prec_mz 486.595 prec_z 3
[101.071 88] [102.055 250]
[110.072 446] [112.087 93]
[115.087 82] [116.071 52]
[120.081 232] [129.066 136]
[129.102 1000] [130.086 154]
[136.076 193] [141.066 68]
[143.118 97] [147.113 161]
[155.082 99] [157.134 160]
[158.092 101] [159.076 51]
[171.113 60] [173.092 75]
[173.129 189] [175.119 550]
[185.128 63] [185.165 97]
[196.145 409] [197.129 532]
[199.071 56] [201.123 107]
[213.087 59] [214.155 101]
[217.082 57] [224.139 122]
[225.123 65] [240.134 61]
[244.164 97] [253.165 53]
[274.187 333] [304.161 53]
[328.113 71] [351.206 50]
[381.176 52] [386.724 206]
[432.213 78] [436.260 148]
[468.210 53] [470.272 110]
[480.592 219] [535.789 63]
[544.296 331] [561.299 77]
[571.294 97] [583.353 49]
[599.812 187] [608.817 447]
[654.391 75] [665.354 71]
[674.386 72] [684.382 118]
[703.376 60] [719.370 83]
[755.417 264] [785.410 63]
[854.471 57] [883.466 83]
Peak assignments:
ion	m/z
y1	175.119
y2	304.161
y5^2	351.206
y6^2	386.724
y7^2	436.260
y9^2	544.296
y10^2	608.817
y11^2	665.354
y1-NH3	158.092
y4-NH3	571.294
y5-NH3	684.382
y6-NH3	755.417
y10-H2O^2	599.812
b2-H2O	224.139
b2-NH3	225.123
b4-H2O	468.210
a1	101.071
a2	214.155
parent-H2O^3	480.592
imm. E	102.055
imm. R-NH3	112.087
Best match: QLEDTVALRQER
Est. probability: 99%
Not ruled out: nothing close
Modified residues: none
Chemical formula: C60H104N20O22
Calculated mass: 1456.7634 Da
Species: Homo sapiens
Measured neutral mass: 1456.763 Da
Residues whose order the peaks leave open: D4-T5, L8-Q10

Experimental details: Sample: Homo sapiens. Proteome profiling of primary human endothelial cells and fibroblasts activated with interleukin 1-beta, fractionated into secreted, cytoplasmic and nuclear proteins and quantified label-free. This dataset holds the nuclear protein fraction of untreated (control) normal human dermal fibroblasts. Sample details: material: primary fibroblasts; treatment: untreated control; extract: nuclear protein fraction; method: LC-MS/MS Q Exactive, data-dependent, label-free. Digestion enzyme: trypsin. The technique used to fragment the peptides was HCD.